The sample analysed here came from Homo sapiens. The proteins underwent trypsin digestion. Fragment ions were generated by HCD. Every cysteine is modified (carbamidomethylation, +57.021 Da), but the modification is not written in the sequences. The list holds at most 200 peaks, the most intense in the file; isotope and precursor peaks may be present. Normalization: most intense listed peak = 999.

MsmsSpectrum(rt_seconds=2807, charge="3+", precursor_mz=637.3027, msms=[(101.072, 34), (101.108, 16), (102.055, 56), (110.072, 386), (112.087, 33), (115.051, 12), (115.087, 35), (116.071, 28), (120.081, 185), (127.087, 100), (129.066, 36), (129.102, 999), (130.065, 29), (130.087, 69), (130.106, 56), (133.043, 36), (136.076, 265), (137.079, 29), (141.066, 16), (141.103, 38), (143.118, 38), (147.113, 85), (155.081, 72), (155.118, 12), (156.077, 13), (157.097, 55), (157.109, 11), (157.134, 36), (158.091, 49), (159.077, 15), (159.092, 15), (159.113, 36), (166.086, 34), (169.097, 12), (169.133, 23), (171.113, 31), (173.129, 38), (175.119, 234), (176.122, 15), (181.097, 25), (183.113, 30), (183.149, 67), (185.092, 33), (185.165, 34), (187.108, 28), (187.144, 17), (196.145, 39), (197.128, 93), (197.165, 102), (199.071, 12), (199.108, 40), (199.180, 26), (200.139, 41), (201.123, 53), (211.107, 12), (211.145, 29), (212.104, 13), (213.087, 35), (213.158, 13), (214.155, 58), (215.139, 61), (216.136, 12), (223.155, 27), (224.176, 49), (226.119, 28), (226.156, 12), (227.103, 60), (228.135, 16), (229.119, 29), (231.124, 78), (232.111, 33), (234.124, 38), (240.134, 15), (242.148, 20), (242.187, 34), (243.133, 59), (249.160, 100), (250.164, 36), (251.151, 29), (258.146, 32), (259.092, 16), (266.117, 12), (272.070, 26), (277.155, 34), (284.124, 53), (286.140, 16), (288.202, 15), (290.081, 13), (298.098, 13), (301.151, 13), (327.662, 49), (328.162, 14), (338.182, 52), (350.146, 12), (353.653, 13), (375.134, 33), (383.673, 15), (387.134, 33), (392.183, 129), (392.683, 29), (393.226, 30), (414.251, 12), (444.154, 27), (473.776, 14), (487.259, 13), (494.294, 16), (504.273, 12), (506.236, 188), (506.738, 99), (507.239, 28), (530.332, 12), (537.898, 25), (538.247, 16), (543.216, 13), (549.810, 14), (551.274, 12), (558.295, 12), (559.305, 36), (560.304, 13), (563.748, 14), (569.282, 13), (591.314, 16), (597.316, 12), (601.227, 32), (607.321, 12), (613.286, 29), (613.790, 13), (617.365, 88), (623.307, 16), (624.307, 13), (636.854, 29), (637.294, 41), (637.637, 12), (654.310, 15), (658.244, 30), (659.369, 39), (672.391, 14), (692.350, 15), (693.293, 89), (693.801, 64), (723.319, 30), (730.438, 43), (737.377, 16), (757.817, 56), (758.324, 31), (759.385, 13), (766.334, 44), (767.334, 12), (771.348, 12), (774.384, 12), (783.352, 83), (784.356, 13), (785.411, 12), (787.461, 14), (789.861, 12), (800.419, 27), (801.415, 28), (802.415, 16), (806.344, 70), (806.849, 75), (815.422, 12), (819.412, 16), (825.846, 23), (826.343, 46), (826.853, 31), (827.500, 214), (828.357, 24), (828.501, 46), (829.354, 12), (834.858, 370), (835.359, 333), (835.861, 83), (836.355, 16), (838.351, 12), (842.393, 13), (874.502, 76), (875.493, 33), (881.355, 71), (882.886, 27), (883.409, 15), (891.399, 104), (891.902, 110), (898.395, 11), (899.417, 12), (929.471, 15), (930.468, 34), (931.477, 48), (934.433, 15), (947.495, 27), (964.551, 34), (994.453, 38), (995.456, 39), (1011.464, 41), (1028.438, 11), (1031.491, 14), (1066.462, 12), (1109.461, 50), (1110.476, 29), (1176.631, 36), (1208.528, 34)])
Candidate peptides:
  KIGPECVDIDECRYR: 99%
Modifications: only the fixed ones; Formula: C79H128N24O27S2; Error: +2.1 ppm; Bond coverage: 13 of 14; Protein match: EGF-containing fibulin-like extracellular matrix protein 2 (EFEMP2, O95967); Position in protein: 157-171; Organism: Homo sapiens; Order taken from the database: C12-R13
Ions assigned: y1 = 175.119, y2 = 338.182, y4 = 654.310, y4++ = 327.662, y5 = 783.352, y5++ = 392.183, y6 = 898.395, y7 = 1011.464, y7++ = 506.236, y8++ = 563.748, y9++ = 613.286, y10++ = 693.293, y11++ = 757.817, y12++ = 806.344, y12+++ = 537.898, y13++ = 834.858, y14++ = 891.399, b2 = 242.187, b8 = 899.417, y1-H2O = 157.109, y1-NH3 = 158.091, y5-NH3 = 766.334, y5-NH3++ = 383.673, y6-NH3 = 881.355, y7-NH3 = 994.453, y8-NH3 = 1109.461, y9-NH3 = 1208.528, y13-H2O++ = 825.846, y13-NH3++ = 826.343, y14-NH3++ = 882.886, b2-H2O = 224.176, b3-H2O++ = 141.103, a1 = 101.108, GPE internal = 284.124, CVD internal = 375.134, PEC internal = 387.134, GPEC internal = 444.154, PECVD internal = 601.227, E immonium = 102.055, R-NH3 immonium = 112.087, C(cam) immonium = 133.043, Y immonium = 136.076, Y immonium isotope = 137.079, y1 isotope = 176.122, y4++ isotope = 328.162, y5++ isotope = 392.683, y7++ isotope = 506.738, y7++ 2nd isotope = 507.239, y9++ isotope = 613.790, y10++ isotope = 693.801, y11++ isotope = 758.324, y5-NH3 isotope = 767.334, y5 isotope = 784.356, y12++ isotope = 806.849, y13++ isotope = 835.359, y13++ 2nd isotope = 835.861, y14++ isotope = 891.902, y7-NH3 isotope = 995.456